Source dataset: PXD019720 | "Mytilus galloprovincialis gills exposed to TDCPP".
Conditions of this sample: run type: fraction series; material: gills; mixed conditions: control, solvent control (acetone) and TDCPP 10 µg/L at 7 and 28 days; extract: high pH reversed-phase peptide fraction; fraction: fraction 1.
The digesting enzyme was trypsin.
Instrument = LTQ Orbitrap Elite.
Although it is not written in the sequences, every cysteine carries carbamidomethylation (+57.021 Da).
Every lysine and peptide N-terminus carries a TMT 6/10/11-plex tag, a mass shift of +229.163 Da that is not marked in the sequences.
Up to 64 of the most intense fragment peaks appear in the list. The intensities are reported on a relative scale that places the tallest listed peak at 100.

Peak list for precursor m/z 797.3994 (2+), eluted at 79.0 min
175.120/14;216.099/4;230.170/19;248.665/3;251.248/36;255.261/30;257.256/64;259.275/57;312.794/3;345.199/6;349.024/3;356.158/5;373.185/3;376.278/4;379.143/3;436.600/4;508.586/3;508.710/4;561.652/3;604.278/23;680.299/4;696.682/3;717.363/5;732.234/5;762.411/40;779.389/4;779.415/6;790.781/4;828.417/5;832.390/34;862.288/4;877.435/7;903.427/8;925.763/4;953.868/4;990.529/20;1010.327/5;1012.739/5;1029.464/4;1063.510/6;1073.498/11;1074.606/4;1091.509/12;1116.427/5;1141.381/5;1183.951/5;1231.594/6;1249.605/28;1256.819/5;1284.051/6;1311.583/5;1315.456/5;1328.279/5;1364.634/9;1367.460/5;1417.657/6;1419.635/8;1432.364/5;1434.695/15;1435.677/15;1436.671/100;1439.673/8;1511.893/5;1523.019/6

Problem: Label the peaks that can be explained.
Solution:
mz,ion
175.120,y1+ +R
762.411,y7+
877.435,y8+ +D
990.529,y9+ +I
1249.605,y12+ +GSD
345.199,b1+ +D
604.278,b4+ +GSD
717.363,b5+ +I
832.390,b6+ +D
903.427,b7+ +A
1091.509,b9+ +ST
373.185,y3-NH3+
1231.594,y12-H2O+
1073.498,b9-H2O+
1063.510,a9+
230.170,cleaved tag

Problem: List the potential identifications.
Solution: DGSDIDASTISQR
Certainty: very high

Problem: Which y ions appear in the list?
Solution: y1, y7, y8, y9 and y12.

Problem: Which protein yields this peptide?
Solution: Uncharacterized protein (MGAL_10B084801, A0A8B6H9L4), residues 114 to 126.

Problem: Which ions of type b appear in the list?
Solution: b1, b4, b5, b6, b7 and b9.